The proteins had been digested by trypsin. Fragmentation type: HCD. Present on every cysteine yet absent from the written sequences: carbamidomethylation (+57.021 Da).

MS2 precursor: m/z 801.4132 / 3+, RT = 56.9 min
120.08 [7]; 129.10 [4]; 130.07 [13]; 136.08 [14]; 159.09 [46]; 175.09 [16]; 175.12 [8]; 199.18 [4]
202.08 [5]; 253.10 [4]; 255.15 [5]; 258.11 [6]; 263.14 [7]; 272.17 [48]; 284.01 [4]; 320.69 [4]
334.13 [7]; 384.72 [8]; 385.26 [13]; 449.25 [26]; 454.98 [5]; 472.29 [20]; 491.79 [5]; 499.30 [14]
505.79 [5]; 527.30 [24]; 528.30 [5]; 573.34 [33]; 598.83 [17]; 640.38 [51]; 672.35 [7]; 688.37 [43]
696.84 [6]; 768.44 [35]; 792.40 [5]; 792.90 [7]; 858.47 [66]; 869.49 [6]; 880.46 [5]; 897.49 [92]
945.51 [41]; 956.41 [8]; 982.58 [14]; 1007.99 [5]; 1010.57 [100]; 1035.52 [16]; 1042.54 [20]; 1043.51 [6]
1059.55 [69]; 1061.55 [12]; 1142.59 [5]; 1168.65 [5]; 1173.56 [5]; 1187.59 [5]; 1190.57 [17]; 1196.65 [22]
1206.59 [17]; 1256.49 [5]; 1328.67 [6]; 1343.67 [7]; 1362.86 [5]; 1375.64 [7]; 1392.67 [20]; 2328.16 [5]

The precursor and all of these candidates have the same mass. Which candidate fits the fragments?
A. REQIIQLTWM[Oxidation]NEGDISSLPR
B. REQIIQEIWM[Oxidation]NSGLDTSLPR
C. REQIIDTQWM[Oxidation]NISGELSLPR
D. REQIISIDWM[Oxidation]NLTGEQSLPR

Answer: B
The matched b and y ions number 12 for A, 24 for B, 8 for C and 7 for D.

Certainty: very high
Fragment matches: 159.09 imm(W) | 175.12 y(1) | 202.08 int NS | 255.15 y(2)-NH3 | 258.11 int EQ | 272.17 y(2) | 320.69 b(5) 2+ | 334.13 int WM[Oxidation] | 384.72 b(6) 2+ | 385.26 y(3) | 449.25 b(7) 2+ | 472.29 y(4) | 499.30 a(4) | 505.79 b(8) 2+ | 527.30 b(4) | 573.34 y(5) | 598.83 b(9) 2+ | 640.38 b(5) | 672.35 b(10) 2+ | 688.37 y(6) | 696.84 y(12) 2+ | 768.44 b(6) | 792.40 b(13)-H2O 2+ | 792.90 b(13)-H2O 2+ isotope | 858.47 y(8) | 869.49 a(7) | 880.46 b(7)-NH3 | 897.49 b(7) | 945.51 y(9) | 982.58 a(8) | 1010.57 b(8) | 1059.55 y(10) | 1142.59 y(11)-CH4SO | 1168.65 a(9) | 1196.65 b(9) | 1206.59 y(11) | 1328.67 y(12)-CH4SO | 1375.64 y(12)-NH3 | 1392.67 y(12)